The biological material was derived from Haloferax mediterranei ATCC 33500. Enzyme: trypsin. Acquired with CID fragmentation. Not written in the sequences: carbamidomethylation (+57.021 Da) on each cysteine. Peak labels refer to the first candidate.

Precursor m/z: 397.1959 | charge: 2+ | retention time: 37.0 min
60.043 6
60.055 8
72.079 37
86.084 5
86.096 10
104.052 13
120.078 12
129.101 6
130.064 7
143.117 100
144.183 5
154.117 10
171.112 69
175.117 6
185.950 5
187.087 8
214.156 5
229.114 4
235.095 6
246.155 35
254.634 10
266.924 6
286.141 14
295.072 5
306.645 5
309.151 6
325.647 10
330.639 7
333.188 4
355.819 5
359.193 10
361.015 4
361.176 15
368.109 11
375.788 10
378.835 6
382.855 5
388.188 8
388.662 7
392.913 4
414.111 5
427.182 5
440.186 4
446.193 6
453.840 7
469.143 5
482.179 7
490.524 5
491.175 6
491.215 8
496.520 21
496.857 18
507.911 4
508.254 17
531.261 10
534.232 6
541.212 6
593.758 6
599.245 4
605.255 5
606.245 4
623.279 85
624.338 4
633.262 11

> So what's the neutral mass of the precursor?
792.377 Da. Working: subtract the proton mass 1.00728 from the m/z, then multiply by 2.

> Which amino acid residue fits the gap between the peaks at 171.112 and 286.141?
The step is 115.029; aspartate (D) has residue mass 115.027 and matches it.

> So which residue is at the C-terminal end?
R, that is, arginine.

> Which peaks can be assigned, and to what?
imm L/I at 86.10 | imm F at 120.08 | a2 at 143.12 | b2 at 171.11 | y1 at 175.12 | y2 at 246.16 | y4^2+ at 254.63 | b3 at 286.14 | precursor-H2O^2+ at 388.19 | y4-NH3 at 491.22 | y4 at 508.25 | y5-NH3 at 606.25 | y5 at 623.28

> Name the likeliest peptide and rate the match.
GLDFDAR
ID confidence: high, 90%

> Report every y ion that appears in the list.
y1, y2, y4 and y5.

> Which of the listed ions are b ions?
b2 and b3.